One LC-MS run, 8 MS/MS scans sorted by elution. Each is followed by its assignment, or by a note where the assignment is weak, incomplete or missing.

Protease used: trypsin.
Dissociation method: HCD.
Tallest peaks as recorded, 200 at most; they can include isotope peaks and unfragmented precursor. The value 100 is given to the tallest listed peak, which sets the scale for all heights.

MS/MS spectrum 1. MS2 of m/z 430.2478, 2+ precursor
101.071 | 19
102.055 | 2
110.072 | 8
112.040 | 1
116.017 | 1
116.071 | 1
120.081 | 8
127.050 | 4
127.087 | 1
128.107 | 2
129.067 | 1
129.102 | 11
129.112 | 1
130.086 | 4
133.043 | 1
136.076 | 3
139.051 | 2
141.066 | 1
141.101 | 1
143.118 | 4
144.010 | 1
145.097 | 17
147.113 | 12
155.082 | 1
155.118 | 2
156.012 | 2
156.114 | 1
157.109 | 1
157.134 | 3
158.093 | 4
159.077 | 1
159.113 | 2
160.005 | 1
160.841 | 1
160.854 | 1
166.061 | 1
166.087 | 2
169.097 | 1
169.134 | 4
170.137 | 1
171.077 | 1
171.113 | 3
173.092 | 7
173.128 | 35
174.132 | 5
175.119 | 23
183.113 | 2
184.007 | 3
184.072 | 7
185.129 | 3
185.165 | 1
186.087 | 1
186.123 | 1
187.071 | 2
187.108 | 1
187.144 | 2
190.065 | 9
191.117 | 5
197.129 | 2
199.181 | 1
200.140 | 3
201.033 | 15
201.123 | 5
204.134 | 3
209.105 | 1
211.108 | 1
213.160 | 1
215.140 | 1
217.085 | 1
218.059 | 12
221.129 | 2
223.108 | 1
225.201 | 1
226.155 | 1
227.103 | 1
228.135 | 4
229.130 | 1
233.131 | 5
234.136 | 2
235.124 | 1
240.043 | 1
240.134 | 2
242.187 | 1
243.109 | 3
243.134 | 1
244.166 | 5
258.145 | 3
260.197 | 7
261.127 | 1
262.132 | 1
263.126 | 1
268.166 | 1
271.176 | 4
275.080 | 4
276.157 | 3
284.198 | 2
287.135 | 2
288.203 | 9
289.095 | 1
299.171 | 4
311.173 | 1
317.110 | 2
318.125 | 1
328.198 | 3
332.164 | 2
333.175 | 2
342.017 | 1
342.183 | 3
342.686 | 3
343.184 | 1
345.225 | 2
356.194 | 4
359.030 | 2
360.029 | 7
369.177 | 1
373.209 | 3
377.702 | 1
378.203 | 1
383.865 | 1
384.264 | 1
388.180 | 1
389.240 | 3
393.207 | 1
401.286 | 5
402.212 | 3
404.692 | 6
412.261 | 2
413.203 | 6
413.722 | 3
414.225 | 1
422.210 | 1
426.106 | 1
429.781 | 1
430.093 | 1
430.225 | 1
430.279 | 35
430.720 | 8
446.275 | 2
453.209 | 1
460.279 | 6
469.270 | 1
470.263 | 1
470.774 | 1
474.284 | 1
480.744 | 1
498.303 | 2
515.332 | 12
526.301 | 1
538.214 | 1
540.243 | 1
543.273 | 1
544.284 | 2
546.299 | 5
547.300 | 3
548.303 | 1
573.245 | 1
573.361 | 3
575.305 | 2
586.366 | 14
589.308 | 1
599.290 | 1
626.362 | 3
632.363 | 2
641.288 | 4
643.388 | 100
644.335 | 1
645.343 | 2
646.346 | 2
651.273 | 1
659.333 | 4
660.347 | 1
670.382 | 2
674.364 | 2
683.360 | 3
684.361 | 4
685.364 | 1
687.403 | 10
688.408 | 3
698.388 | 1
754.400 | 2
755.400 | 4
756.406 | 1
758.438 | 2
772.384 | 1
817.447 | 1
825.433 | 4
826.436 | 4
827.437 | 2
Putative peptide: TANIALEK (90%)
Intensity explained: 13%
Backbone bonds with an ion: 7 of 7
Measured neutral mass: 858.481 Da
Cleavage: one end was not made by the enzyme
Residues the ladder does not order: none
Fragment assignments: 147.113 [y1] | 276.157 [y2] | 389.240 [y3] | 460.279 [y4] | 573.361 [y5] | 687.403 [y6] | 758.438 [y7] | 173.092 [b2] | 287.135 [b3] | 129.102 [y1-H2O] | 130.086 [y1-NH3] | 258.145 [y2-H2O] | 670.382 [y6-NH3] | 155.082 [b2-H2O] | 145.097 [a2] | 102.055 [imm. E] | 688.408 [y6 M+1]

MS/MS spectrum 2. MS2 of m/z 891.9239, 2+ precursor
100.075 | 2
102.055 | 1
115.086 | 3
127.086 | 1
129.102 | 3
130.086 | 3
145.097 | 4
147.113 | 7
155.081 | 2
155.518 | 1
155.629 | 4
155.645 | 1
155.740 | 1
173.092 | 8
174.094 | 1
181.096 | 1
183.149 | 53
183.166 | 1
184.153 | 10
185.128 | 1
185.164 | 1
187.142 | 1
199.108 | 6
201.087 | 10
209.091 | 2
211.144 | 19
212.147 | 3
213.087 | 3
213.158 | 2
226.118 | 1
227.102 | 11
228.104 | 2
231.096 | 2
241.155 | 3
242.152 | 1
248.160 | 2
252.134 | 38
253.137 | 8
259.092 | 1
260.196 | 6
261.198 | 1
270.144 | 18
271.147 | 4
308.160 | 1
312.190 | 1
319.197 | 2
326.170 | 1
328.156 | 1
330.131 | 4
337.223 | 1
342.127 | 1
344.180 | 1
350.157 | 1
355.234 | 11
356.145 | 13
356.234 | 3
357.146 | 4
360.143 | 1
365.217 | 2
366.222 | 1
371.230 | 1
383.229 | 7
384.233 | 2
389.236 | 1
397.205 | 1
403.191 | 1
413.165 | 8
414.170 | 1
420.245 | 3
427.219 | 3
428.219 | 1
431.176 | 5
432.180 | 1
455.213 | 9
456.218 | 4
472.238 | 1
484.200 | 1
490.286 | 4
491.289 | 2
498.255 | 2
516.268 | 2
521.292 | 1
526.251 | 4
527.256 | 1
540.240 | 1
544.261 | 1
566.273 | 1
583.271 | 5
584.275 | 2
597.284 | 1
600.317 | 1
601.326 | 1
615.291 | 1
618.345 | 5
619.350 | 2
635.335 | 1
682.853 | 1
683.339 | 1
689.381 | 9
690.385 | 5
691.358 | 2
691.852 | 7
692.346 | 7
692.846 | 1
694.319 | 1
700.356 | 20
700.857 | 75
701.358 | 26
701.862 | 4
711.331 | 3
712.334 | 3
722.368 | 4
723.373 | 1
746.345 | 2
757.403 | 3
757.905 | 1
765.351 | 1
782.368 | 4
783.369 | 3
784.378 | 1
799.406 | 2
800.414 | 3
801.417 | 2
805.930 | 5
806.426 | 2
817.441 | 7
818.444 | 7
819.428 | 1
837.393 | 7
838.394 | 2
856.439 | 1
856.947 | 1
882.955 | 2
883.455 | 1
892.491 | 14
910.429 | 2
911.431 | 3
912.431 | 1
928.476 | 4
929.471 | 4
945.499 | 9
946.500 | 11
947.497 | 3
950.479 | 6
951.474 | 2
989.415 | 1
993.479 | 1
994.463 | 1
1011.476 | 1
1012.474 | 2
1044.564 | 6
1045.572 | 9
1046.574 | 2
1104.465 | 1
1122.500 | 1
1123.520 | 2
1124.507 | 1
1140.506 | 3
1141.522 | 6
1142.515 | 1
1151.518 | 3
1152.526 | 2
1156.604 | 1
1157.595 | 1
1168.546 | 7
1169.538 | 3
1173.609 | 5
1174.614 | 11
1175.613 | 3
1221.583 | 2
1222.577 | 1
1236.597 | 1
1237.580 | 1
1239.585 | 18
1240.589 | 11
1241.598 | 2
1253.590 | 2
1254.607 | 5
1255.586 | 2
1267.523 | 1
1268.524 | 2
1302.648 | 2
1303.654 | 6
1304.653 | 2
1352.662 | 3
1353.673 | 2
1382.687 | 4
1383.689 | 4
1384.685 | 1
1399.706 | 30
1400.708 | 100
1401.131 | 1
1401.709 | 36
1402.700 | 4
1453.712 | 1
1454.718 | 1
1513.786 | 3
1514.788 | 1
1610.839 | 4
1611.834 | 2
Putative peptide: AEETIAW[Dioxidation]LDSNTTATK (40%)
Measured neutral mass: 1781.833 Da
Fragment assignments: 147.113 [y1] | 248.160 [y2] | 319.197 [y3] | 420.245 [y4] | 521.292 [y5] | 635.335 [y6] | 722.368 [y7] | 837.393 [y8] | 950.479 [y9] | 1168.546 [y10] | 1239.585 [y11] | 1352.662 [y12] | 1453.712 [y13] | 201.087 [b2] | 330.131 [b3] | 431.176 [b4] | 544.261 [b5] | 129.102 [y1-H2O] | 130.086 [y1-NH3] | 1151.518 [y10-NH3] | 1221.583 [y11-H2O] | 413.165 [b4-H2O] | 526.251 [b5-H2O] | 597.284 [b6-H2O] | 173.092 [a2] | 516.268 [a5] | 102.055 [imm. E] | 174.094 [a2 M+1] | 414.170 [b4-H2O M+1] | 432.180 [b4 M+1] | 527.256 [b5-H2O M+1] | 723.373 [y7 M+1] | 838.394 [y8 M+1] | 951.474 [y9 M+1] | 1152.526 [y10-NH3 M+1] | 1222.577 [y11-H2O M+1] | 1240.589 [y11 M+1] | 1241.598 [y11 M+2] | 1353.673 [y12 M+1] | 1454.718 [y13 M+1]

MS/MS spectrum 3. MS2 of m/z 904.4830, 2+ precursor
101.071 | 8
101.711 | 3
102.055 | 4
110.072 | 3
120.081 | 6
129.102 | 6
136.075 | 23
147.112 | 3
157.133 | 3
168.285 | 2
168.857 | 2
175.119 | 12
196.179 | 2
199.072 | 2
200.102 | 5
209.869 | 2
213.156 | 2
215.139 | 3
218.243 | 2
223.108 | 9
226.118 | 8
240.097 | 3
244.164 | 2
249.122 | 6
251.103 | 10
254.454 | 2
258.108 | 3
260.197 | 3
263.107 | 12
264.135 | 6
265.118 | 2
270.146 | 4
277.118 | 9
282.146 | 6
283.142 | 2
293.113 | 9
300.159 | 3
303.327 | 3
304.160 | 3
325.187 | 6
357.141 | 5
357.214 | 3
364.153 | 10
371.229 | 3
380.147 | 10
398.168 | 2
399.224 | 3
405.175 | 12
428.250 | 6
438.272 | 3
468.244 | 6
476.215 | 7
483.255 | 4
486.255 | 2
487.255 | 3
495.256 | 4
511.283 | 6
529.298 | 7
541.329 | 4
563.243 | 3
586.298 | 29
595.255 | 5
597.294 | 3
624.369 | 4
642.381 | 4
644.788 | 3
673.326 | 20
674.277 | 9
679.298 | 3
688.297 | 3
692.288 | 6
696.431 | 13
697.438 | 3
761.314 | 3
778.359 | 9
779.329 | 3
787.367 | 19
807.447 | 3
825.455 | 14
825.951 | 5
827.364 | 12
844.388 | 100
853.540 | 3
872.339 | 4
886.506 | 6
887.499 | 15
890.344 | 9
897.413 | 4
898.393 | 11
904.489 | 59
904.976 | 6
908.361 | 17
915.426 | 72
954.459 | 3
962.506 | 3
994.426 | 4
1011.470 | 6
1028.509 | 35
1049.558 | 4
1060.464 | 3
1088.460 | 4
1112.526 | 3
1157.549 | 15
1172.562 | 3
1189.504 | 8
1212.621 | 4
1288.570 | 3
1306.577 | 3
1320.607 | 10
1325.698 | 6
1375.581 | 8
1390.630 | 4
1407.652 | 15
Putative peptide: SAPQVLYSHEPPLELK (55%)
Measured neutral mass: 1806.951 Da
Fragment assignments: 147.112 [y1] | 260.197 [y2] | 696.431 [y6] | 1049.558 [y9] | 1212.621 [y10] | 1325.698 [y11] | 825.455 [y14^2] | 483.255 [b5] | 1112.526 [b10] | 129.102 [y1-H2O] | 371.229 [y3-H2O] | 807.447 [y7-H2O] | 101.071 [imm. Q] | 102.055 [imm. E] | 110.072 [imm. H] | 136.075 [imm. Y] | 697.438 [y6 M+1] | 825.951 [y14^2 M+1]

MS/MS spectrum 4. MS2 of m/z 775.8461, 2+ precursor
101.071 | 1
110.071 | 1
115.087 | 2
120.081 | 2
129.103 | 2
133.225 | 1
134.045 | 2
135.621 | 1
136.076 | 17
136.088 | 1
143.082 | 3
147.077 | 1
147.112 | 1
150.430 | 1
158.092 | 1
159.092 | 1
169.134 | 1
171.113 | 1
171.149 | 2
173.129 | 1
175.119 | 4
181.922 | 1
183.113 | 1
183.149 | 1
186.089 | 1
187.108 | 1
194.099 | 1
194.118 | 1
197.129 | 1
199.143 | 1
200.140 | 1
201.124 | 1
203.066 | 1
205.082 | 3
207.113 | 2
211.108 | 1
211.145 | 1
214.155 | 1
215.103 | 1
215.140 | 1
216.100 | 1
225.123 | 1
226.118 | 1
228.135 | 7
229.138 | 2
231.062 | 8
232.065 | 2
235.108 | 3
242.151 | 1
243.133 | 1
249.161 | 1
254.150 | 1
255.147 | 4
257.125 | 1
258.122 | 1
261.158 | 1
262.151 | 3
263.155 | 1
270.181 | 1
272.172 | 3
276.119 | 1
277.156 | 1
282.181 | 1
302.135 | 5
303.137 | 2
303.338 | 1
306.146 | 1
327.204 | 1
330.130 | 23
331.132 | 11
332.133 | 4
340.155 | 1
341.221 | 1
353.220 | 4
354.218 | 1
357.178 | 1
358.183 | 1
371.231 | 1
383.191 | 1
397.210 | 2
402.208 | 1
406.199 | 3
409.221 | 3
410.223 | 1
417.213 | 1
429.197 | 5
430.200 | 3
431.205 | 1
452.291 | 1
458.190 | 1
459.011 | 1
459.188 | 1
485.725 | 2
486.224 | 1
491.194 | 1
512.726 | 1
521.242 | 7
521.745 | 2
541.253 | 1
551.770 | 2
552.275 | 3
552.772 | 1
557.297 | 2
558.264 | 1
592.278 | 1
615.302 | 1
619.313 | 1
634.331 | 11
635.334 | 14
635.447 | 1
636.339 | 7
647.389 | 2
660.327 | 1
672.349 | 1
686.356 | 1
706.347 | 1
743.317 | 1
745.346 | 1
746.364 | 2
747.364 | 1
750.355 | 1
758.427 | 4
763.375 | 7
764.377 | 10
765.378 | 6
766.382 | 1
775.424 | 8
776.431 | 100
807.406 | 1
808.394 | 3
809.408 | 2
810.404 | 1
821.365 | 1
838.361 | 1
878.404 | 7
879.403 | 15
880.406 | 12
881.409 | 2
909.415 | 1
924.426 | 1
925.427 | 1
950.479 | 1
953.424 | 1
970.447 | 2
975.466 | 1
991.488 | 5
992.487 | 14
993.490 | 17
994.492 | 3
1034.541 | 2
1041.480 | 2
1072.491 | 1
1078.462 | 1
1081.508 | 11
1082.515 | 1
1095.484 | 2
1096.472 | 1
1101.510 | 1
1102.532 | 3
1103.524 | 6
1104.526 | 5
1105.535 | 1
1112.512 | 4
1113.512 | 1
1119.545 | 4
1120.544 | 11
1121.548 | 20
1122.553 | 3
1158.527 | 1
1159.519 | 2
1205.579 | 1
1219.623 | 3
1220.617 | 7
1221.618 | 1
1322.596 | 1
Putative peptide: WAGNANELNAAYAAD (90%)
Intensity explained: 8%
Backbone bonds with an ion: 9 of 14
Measured neutral mass: 1549.678 Da
Cleavage: one end was not made by the enzyme
Residues the ladder does not order: W1-A2, G3-N4, A5-E7, L8-N9
Fragment assignments: 134.045 [y1] | 205.082 [y2] | 276.119 [y3] | 808.394 [y8] | 258.122 [b2] | 429.197 [b4] | 743.317 [b7] | 970.447 [b9] | 1041.480 [b10] | 1112.512 [b11] | 953.424 [b9-NH3] | 1095.484 [b11-NH3] | 136.076 [imm. Y] | 159.092 [imm. W] | 1113.512 [b11 M+1]

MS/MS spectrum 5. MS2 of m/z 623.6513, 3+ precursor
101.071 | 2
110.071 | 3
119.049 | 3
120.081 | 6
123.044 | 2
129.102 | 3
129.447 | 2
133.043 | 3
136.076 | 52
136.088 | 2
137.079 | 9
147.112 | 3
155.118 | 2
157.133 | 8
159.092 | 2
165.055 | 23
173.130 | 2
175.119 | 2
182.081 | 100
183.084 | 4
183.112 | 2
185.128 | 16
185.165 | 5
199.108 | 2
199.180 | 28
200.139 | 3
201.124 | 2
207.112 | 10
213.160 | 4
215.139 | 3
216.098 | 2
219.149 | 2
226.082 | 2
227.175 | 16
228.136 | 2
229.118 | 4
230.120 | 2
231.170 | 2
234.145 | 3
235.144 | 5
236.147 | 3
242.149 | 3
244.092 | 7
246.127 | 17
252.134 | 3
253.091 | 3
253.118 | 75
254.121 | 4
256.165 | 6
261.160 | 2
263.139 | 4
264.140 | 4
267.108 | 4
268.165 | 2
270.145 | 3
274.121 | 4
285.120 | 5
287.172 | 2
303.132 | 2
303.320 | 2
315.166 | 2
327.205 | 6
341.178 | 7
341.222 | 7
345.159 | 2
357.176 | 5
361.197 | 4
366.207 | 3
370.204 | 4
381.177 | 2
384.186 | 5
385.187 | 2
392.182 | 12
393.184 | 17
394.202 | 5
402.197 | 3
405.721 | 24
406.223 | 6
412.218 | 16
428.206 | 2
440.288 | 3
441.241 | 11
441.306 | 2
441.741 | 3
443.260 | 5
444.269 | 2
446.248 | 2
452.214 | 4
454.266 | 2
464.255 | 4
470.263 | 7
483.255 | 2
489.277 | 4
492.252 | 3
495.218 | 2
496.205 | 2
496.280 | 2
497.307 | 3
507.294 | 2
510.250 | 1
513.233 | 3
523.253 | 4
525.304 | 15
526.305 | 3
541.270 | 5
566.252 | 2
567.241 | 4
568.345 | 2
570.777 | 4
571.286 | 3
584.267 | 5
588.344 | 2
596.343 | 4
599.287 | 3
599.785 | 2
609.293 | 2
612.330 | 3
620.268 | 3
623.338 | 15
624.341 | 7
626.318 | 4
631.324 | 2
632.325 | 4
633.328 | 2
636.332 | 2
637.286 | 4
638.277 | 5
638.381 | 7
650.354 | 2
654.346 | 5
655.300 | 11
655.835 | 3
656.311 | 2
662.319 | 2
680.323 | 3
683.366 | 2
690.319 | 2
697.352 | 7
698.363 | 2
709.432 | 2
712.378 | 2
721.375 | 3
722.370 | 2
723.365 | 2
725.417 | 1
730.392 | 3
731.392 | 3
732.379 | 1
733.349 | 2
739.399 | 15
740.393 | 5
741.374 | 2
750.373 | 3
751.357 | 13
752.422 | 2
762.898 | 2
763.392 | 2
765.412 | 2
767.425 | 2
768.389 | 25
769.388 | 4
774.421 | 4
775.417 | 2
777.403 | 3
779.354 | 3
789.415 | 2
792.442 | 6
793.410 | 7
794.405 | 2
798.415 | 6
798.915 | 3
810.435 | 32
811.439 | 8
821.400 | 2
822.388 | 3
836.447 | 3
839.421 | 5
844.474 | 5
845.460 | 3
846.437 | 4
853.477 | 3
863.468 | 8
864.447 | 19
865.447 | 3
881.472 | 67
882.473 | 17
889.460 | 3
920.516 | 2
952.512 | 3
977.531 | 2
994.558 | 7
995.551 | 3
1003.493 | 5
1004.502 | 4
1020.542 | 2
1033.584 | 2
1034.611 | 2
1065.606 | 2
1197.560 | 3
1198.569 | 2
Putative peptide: C[Carbamidomethyl]LATLLGHNDWVSQVR (75%)
Measured neutral mass: 1867.932 Da
Fragment assignments: 175.119 [y1] | 489.277 [y4] | 588.344 [y5] | 774.421 [y6] | 889.460 [y7] | 1003.493 [y8] | 570.777 [y9^2] | 1197.560 [y10] | 599.287 [y10^2] | 655.835 [y11^2] | 712.378 [y12^2] | 762.898 [y13^2] | 798.415 [y14^2] | 274.121 [b2] | 345.159 [b3] | 789.415 [y14-H2O^2] | 846.437 [y15-NH3^2] | 541.270 [b5-H2O] | 133.043 [a1] | 246.127 [a2] | 101.071 [imm. Q] | 110.071 [imm. H] | 159.092 [imm. W] | 599.785 [y10^2 M+1] | 798.915 [y14^2 M+1] | 1004.502 [y8 M+1] | 1198.569 [y10 M+1]

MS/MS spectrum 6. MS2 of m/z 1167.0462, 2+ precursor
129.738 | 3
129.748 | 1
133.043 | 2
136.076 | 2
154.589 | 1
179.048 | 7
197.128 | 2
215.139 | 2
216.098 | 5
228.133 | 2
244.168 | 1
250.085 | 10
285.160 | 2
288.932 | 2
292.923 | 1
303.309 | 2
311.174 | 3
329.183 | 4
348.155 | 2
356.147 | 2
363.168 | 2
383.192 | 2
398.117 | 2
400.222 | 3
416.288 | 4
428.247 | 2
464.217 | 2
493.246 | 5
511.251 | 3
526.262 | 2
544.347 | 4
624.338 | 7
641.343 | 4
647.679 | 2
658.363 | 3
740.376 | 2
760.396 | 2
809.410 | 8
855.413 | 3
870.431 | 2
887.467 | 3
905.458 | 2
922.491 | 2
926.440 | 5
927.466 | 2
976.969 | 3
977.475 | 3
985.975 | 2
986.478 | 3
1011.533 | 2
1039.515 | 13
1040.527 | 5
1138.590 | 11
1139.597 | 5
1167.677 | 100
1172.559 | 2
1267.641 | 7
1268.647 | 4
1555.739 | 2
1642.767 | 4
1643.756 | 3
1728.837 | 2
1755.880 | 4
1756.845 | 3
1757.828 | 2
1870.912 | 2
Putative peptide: FEALAAHDAIVEC[Carbamidomethyl]SGALNTLAC[Carbamidomethyl] (99%)
Intensity explained: 34%
Backbone bonds with an ion: 12 of 21
Measured neutral mass: 2332.078 Da
Cleavage: one end was not made by the enzyme
Residues the ladder does not order: F1-A3, L4-H7, C13-A16, L17-N18
Fragment assignments: 179.048 [y1] | 250.085 [y2] | 363.168 [y3] | 464.217 [y4] | 348.155 [b3] | 740.376 [b7] | 855.413 [b8] | 926.440 [b9] | 1039.515 [b10] | 1138.590 [b11] | 1267.641 [b12] | 1642.767 [b16] | 985.975 [b19^2] | 976.969 [b19-H2O^2] | 1011.533 [a10] | 216.098 [internal SGA] | 311.174 [internal LNT-H2O] | 329.183 [internal LNT] | 400.222 [internal ALNT] | 133.043 [imm. C(cam)] | 977.475 [b19-H2O^2 M+1] | 986.478 [b19^2 M+1] | 1139.597 [b11 M+1] | 1268.647 [b12 M+1]

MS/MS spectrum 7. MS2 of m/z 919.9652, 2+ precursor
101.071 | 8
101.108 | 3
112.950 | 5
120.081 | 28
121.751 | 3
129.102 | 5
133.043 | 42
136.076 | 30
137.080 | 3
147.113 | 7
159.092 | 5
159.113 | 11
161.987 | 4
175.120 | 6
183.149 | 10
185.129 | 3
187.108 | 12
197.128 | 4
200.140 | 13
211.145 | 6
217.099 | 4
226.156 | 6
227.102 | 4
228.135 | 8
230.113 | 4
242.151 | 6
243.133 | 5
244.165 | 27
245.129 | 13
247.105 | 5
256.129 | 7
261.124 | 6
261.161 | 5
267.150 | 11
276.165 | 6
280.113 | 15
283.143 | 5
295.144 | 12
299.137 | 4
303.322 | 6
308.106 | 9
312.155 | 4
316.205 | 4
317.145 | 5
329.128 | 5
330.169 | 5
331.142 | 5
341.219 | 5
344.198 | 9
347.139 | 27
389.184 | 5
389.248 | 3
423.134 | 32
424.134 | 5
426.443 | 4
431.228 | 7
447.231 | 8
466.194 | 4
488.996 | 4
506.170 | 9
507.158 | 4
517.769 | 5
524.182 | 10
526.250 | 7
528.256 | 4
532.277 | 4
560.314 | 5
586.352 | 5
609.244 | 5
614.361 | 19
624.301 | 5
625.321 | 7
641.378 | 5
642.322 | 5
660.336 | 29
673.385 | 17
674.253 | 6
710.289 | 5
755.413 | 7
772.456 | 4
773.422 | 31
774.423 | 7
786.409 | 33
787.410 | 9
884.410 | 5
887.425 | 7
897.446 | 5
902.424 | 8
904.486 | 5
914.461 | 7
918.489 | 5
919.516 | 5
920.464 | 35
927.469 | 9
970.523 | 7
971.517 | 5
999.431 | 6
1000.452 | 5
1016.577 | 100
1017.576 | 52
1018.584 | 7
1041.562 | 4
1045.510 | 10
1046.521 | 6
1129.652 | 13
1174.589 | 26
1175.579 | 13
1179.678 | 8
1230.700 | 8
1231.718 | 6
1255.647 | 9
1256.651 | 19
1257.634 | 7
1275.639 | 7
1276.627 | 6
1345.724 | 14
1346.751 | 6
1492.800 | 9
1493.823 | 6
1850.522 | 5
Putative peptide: SVC[Carbamidomethyl]FDTLPFVSTQIPK (90%)
Intensity explained: 44%
Backbone bonds with an ion: 11 of 15
Measured neutral mass: 1837.916 Da
Residues the ladder does not order: S1-V2, P8-F9, T12-I14
Fragment assignments: 147.113 [y1] | 244.165 [y2] | 586.352 [y5] | 673.385 [y6] | 772.456 [y7] | 1016.577 [y9] | 1129.652 [y10] | 1230.700 [y11] | 1345.724 [y12] | 1492.800 [y13] | 187.108 [b2] | 347.139 [b3] | 609.244 [b5] | 710.289 [b6] | 129.102 [y1-H2O] | 226.156 [y2-H2O] | 329.128 [b3-H2O] | 902.424 [b8-H2O] | 159.113 [a2] | 299.137 [internal STQ-H2O] | 317.145 [internal STQ] | 344.198 [internal PFV] | 423.134 [internal C[Carbamidomethyl]FD] | 431.228 [internal PFVS] | 524.182 [internal C[Carbamidomethyl]FDT] | 532.277 [internal PFVST] | 660.336 [internal PFVSTQ] | 101.071 [imm. Q] | 101.108 [imm. K] | 120.081 [imm. F] | 133.043 [imm. C(cam)] | 424.134 [internal C[Carbamidomethyl]FD M+1] | 1017.576 [y9 M+1] | 1018.584 [y9 M+2]

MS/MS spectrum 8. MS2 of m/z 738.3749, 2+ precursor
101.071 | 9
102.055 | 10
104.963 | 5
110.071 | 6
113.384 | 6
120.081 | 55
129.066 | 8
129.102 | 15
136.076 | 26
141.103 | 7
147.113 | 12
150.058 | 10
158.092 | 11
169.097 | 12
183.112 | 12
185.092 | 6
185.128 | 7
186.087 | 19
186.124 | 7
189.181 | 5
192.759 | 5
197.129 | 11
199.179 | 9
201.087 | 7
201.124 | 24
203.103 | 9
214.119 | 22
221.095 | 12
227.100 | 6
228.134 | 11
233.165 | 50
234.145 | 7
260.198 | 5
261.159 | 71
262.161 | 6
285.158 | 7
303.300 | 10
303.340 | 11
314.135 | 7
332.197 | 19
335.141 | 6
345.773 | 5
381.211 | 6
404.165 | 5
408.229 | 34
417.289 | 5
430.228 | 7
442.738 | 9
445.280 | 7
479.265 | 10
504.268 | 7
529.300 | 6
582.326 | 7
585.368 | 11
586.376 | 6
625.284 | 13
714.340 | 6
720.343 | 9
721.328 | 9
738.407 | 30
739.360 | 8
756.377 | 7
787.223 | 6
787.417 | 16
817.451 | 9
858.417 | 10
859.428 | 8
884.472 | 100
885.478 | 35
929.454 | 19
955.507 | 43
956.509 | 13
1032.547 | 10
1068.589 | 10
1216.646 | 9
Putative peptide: TTVQVAEEAIVNAM (90%)
Intensity explained: 11%
Backbone bonds with an ion: 8 of 13
Measured neutral mass: 1474.735 Da
Cleavage: one end was not made by the enzyme
Residues the ladder does not order: V3-Q4, A6-E8, I10-V11
Fragment assignments: 150.058 [y1] | 221.095 [y2] | 335.141 [y3] | 203.103 [b2] | 430.228 [b4] | 529.300 [b5] | 858.417 [b8] | 929.454 [b9] | 185.092 [b2-H2O] | 582.326 [b6-H2O] | 101.071 [imm. Q] | 102.055 [imm. E] | 859.428 [b8 M+1]